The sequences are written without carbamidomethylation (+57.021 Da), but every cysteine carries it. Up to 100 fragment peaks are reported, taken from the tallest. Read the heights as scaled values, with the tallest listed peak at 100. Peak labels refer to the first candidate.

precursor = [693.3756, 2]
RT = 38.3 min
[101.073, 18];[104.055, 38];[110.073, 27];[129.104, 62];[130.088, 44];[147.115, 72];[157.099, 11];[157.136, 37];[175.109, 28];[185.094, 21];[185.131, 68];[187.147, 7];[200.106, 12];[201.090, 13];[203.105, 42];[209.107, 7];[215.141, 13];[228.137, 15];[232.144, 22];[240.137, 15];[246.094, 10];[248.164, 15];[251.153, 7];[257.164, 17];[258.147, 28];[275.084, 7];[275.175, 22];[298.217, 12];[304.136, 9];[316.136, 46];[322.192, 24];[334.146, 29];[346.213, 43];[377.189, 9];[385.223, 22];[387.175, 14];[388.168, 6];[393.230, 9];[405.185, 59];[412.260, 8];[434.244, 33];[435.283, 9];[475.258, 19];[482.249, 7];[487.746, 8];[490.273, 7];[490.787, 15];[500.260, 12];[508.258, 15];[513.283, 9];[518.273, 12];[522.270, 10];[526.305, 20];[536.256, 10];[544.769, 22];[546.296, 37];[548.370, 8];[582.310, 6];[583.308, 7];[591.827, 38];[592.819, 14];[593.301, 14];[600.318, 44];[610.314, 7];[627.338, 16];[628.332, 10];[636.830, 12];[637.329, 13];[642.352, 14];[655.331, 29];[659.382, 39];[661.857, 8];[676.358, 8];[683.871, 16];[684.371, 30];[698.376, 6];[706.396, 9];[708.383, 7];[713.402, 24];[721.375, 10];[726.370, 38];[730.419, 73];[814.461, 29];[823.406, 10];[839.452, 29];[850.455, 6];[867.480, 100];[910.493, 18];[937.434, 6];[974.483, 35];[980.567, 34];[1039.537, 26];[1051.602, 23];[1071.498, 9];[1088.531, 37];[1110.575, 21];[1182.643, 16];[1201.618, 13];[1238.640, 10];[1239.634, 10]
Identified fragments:
m/z 147.12: y1+ +K
m/z 275.18: y2+ +Q
m/z 346.21: y3+ +A
m/z 475.26: y4+ +E
m/z 546.30: y5+ +A
m/z 659.38: y6+ +I
m/z 730.42: y7+ +A
m/z 867.48: y8+ +H
m/z 434.24: y8++
m/z 980.57: y9+ +L
m/z 490.79: y9++
m/z 1051.60: y10+ +A
m/z 526.31: y10++
m/z 1182.64: y11+ +M
m/z 591.83: y11++
m/z 642.35: y12++ +T
m/z 203.11: b2+ +TT
m/z 334.15: b3+ +M
m/z 405.19: b4+ +A
m/z 518.27: b5+ +L
m/z 655.33: b6+ +H
m/z 726.37: b7+ +A
m/z 839.45: b8+ +I
m/z 910.49: b9+ +A
m/z 1039.54: b10+ +E
m/z 1110.58: b11+ +A
m/z 1238.64: b12+ +Q
m/z 129.10: y1-H2O+
m/z 130.09: y1-NH3+
m/z 257.16: y2-H2O+
m/z 258.15: y2-NH3+
m/z 850.46: y8-NH3+
m/z 583.31: y11-NH3++
m/z 185.09: b2-H2O+
m/z 316.14: b3-H2O+
m/z 387.18: b4-H2O+
m/z 500.26: b5-H2O+
m/z 175.11: a2+
m/z 377.19: a4+
m/z 490.27: a5+
m/z 627.34: a6+
m/z 698.38: a7+
m/z 683.87: p-H2O++
m/z 200.11: internal AQ
m/z 201.09: internal AE
m/z 209.11: internal HA
m/z 251.15: internal LH
m/z 304.14: internal TMA
m/z 322.19: internal ALH
m/z 393.23: internal ALHA
m/z 101.07: imm. Q
m/z 104.06: imm. M
m/z 110.07: imm. H
m/z 684.37: p-H2O++ isotope
Possible identities: {"TTMALHAIAEAQK selected as M+1": "probable, 90%"}
Mods: none | Theoretical neutral mass: 1383.7180 Da | Explained intensity: 67% | Backbone bonds with an ion: 12 of 12 | Neutral mass: 1384.737 Da (M+1 peak) | Residues the ladder does not order: none
Probably mixed in: AILNDENIINEK (2+, m/z 693.37): b2+ 185.13, b3+ 298.22, b4+ 412.26, y9+ 1088.53, y10+ 1201.62, b11+ 1239.63

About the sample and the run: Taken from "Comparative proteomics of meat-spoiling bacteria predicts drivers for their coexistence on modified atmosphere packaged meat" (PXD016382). Recorded for this sample: material: bacterial cells; medium: meat simulation medium; time: exponential growth phase. Cleavage enzyme: trypsin. The instrument in this experiment was Q Exactive HF-X; ions were fragmented by HCD.